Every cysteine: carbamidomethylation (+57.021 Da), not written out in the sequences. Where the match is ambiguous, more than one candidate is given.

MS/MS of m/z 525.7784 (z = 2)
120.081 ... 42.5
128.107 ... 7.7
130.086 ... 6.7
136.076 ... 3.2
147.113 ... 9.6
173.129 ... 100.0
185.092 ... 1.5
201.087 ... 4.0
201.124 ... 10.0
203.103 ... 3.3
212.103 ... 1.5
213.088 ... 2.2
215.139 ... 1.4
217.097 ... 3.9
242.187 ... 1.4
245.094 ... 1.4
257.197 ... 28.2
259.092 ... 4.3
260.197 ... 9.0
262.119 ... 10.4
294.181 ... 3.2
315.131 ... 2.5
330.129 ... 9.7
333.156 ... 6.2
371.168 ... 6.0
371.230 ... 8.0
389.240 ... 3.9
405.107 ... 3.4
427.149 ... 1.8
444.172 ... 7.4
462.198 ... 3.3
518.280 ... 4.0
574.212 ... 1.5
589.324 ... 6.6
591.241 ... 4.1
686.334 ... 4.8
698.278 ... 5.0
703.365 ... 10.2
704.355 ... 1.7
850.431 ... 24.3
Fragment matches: 147.113 y1 | 260.197 y2 | 389.240 y3 | 518.280 y4 | 589.324 y5 | 703.365 y6 | 850.431 y7 | 201.124 b2 | 130.086 y1-NH3 | 242.187 y2-H2O | 371.230 y3-H2O | 686.334 y6-NH3 | 173.129 a2 | 201.087 internal-AE | 259.092 internal-EE | 262.119 internal-FN | 315.131 internal-NAE | 330.129 internal-AEE | 333.156 internal-FNA | 444.172 internal-NAEE | 462.198 internal-FNAE | 120.081 imm(F)
Peptide candidates: {"SIFNAEEIK": 0.99}
Monoisotopic mass: 1049.5393 Da
Precursor error: +2.8 ppm
Cleavages seen: 7 of 8
From protein: Uncharacterized protein (TPE_2325, S6A917)
Protein positions: 88-96
Order not fixed by the main ion series: S1-I2

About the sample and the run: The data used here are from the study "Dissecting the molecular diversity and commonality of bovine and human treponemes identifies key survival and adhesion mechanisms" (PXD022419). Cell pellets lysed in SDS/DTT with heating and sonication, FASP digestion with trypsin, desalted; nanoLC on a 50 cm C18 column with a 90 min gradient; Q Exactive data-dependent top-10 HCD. Proteolysis was carried out with trypsin. Data acquired on Q Exactive.